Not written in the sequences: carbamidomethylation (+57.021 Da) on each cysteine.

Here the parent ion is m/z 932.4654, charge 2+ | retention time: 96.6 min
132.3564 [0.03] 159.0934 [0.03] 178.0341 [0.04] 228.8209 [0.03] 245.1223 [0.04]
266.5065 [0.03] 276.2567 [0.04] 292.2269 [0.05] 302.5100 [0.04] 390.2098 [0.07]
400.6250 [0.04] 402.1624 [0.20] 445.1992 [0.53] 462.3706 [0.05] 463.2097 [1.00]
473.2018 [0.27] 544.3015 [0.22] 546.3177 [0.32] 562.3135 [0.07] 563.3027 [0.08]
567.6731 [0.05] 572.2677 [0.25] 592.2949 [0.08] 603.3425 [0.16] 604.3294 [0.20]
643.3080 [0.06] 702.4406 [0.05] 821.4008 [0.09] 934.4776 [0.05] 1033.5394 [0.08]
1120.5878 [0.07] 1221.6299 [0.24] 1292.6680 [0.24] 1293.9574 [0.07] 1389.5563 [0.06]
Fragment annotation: 390.21 y3+, 592.29 y5+, 821.40 y7+, 934.48 y8+, 1033.54 y9+, 1120.59 y10+, 1221.63 y11+, 1292.67 y12+, 402.16 b4+, 473.20 b5+, 572.27 b6+, 643.31 b7+, 245.12 a3+
Rank 1: (+43.01)-SAAEAVATSVLTQMASQR
Chance of being right: 0.99
Other candidates: n/a
Modified residues: carbamylation on the N-terminus
Calculated mass: 1862.9156 Da
Error: +0.3 ppm
Cleavages seen: 10 of 17
Source protein: Cyclic AMP-dependent transcription factor ATF-7 (ATF7, P17544)
Organism: Homo sapiens
Order not shown by the fragments: S1-E4, T12-Q13, M14-A15, S16-R18

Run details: Sample species: Homo sapiens. Experimental condition: strain: U2OS; treatment: hydroxyurea; time: 24 h; extract: His10-SUMO-2 conjugate purification (denaturing). The protein sample was treated with trypsin for digestion. Which fragmentation method? HCD.